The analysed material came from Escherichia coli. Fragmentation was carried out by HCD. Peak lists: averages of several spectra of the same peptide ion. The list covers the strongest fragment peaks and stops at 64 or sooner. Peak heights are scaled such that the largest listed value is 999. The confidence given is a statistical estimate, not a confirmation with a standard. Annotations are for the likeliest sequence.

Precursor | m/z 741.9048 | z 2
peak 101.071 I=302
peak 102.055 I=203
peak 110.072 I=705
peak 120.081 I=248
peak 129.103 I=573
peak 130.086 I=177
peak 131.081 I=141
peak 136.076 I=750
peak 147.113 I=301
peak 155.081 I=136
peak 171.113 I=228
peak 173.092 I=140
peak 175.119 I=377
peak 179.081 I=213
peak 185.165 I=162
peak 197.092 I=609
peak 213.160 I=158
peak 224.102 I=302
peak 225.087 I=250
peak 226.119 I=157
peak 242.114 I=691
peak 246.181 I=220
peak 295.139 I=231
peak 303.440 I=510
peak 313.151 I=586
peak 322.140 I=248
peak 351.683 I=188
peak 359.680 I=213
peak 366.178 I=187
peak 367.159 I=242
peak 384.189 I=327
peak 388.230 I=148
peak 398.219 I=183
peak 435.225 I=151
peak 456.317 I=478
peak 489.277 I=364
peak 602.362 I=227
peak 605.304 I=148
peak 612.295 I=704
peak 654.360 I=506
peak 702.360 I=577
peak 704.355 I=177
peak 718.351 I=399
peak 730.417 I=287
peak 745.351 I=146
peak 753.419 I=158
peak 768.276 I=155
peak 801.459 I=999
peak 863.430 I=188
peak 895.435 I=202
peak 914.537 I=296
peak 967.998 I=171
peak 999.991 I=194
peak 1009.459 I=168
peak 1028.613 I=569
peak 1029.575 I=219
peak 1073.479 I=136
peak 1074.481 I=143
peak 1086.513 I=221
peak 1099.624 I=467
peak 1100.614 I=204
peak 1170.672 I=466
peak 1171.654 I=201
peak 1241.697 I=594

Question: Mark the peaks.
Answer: 175.119: y1; 388.230: y3; 489.277: y4; 602.362: y5; 730.417: y6; 801.459: y7; 914.537: y8; 1099.624: y10; 1170.672: y11; 1241.697: y12; 242.114: b2; 313.151: b3; 384.189: b4; 224.102: b2-H2O; 225.087: b2-NH3; 295.139: b3-H2O; 366.178: b4-H2O; 367.159: b4-NH3; 863.430: b9-H2O; 101.071: immonium Q; 1100.614: y10 isotope

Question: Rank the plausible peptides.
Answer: [Acetyl]-AQAAANIAQLTVNR 99%

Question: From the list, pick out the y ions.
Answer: y1, y3, y4, y5, y6, y7, y8, y10, y11 and y12.

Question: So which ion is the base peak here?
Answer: Ion y7 is the peak at m/z 801.459: the last 7 residues (AQLTVNR), charge 1+.